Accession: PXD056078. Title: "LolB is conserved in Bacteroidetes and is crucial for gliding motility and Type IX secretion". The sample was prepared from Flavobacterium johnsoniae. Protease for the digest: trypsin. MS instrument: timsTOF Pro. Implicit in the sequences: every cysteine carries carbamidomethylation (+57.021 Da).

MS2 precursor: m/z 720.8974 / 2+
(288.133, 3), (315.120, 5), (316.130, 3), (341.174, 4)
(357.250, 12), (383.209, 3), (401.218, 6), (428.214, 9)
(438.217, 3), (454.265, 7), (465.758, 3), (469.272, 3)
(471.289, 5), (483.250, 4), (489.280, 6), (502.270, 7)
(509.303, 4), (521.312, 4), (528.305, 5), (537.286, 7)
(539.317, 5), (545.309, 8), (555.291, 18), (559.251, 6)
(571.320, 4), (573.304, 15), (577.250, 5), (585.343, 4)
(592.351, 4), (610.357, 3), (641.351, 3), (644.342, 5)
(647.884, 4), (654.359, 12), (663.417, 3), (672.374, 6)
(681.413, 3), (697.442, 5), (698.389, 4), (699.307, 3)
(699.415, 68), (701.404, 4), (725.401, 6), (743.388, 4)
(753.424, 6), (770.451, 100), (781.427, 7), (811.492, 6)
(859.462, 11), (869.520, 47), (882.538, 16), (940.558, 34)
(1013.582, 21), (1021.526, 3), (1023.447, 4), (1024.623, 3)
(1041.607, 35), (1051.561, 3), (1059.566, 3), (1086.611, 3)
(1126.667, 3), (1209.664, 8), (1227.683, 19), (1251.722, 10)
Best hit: ADQLMANLINPLK 90%
Modifications: none | Precursor error: -0.3 ppm | Intensity explained: 13% | Bonds covered: 6 of 12 | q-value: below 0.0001 | Protein: Tryptophan 2-monooxygenase (SAMN05444388_11679, A0A1M5VBM0) | Protein positions: 189-201 | Precursor neutral mass: 1439.780 Da | Residues whose order the peaks leave open: A1-Q3, N7-I9, P11-K13
Interpreted peaks: y3 at 357.250; y4 at 471.289; y7 at 811.492; y8 at 882.538; y9 at 1013.582; y10 at 1126.667; b4 at 428.214; b5 at 559.251; y4-17 at 454.265
Probably co-isolated: TLWTAVAPLVQSR, 2+, precursor 721.41. Ions: b3 at 401.218; y4 at 489.280; b5 at 573.304; b6 at 672.374; y6 at 699.415; y7 at 770.451; y8 at 869.520; y9 at 940.558; y10 at 1041.607; y11 at 1227.683